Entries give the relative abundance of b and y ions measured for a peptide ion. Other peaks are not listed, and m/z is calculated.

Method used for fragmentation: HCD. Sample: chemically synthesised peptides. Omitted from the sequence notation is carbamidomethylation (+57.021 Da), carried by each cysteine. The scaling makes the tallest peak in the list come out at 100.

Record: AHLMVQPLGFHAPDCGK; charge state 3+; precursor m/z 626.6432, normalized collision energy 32
147.11   8 y1
204.13   6 y2
209.10   100 b2
322.19   44 b3
340.68   3 b6²⁺
364.16   23 y3
392.67   13 y7²⁺
453.23   14 b4
479.19   2 y4
494.72   7 y9²⁺
551.26   3 y10²⁺
552.30   18 b5
576.24   53 y5
599.79   42 y11²⁺
616.32   2 b11²⁺
647.28   33 y6
680.35   24 b6
778.87   15 y14²⁺
784.34   21 y7
835.41   19 y15²⁺
931.41   6 y8
947.51   5 b9
988.43   21 y9
1094.58   6 b10
1101.51   7 y10
1198.57   51 y11

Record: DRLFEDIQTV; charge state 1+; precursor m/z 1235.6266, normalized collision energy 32
272.14   9 b2
347.19   4 y3
385.22   3 b3
532.29   3 b4
661.33   29 b5
776.36   100 b6
889.44   6 b7
1017.50   6 b8
1118.55   6 b9
1120.60   54 y9

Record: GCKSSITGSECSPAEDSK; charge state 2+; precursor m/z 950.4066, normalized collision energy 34
147.11   8 y1
218.06   24 b2
234.14   43 y2
346.15   11 b3
349.17   22 y3
433.19   23 b4
478.21   22 y4
520.22   16 b5
549.25   13 y5
633.30   13 b6
646.30   100 y6
733.34   35 y7
734.35   11 b7
893.37   15 y8
1022.41   7 y9
1109.44   15 y10
1166.46   37 y11
1167.48   21 b11
1254.51   8 b12
1267.51   53 y12
1467.63   11 y14
1554.66   15 y15

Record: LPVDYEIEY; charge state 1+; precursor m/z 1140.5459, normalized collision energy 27
182.08   1 y1
211.14   9 b2
310.21   7 b3
311.12   2 y2
424.21   2 y3
425.24   24 b4
553.25   1 y4
588.30   20 b5
716.31   1 y5
717.35   100 b6
830.43   30 b7
831.34   1 y6
930.41   1 y7
959.47   20 b8
1027.46   4 y8

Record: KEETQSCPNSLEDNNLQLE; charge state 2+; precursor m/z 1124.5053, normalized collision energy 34
148.06   49 y1
258.14   8 b2
261.14   26 y2
387.19   20 b3
389.20   23 y3
488.24   11 b4
581.25   19 b10²⁺
616.29   34 b5
703.33   31 b6
816.84   13 b14²⁺
863.36   100 b7
873.87   23 b15²⁺
930.41   31 b16²⁺
1074.45   30 b9
1161.48   18 b10
1274.57   27 b11
1385.65   6 y12
1403.61   12 b12

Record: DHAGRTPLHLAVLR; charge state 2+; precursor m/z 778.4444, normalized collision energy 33
175.12   13 y1
253.09   11 b2
288.20   2 y2
324.13   5 b3
381.15   1 b4
458.31   1 y4
493.25   6 b9²⁺
537.25   3 b5
549.79   5 b10²⁺
571.39   1 y5
585.31   9 b11²⁺
616.88   1 y11²⁺
634.85   6 b12²⁺
652.40   2 y12²⁺
708.45   1 y6
720.93   100 y13²⁺
848.44   3 b8
918.59   8 y8
985.50   2 b9
1019.64   6 y9
1169.62   1 b11
1268.69   1 b12
1381.77   3 b13

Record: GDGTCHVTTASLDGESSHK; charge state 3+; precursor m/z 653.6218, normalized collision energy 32
147.11   8 y1
173.06   10 b2
284.17   12 y2
371.20   7 y3
436.71   9 y8²⁺
458.24   15 y4
480.23   7 y9²⁺
544.23   8 b11²⁺
644.30   74 y6
727.28   9 b7
759.33   100 y7
828.33   14 b8
872.41   23 y8
929.38   13 b9
959.44   29 y9
1000.42   13 b10
1030.48   11 y10
1087.45   18 b11

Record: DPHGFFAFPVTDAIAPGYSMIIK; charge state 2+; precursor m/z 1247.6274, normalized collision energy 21
350.15   3 b3
554.24   5 b5
591.35   2 y5
701.30   2 b6
772.34   7 b7
908.49   17 y8
919.41   16 b8
979.53   9 y9
1115.53   2 b10
1118.03   2 b21²⁺
1141.59   69 y21²⁺
1163.65   4 y11
1174.57   3 b22²⁺
1190.11   100 y22²⁺
1216.58   3 b11
1331.61   3 b12
1379.72   2 y13
1515.73   4 b14
1575.85   18 y15
1586.76   7 b15
1722.91   4 y16
1793.95   2 y17
1941.02   2 y18

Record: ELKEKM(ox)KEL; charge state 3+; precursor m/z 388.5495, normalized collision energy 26
132.10   33 y1
243.13   14 b2
389.24   29 y3
397.21   9 y6²⁺
452.25   10 b7²⁺
461.26   44 y7²⁺
516.77   100 b8²⁺
517.80   32 y8²⁺
536.27   8 y4
664.37   8 y5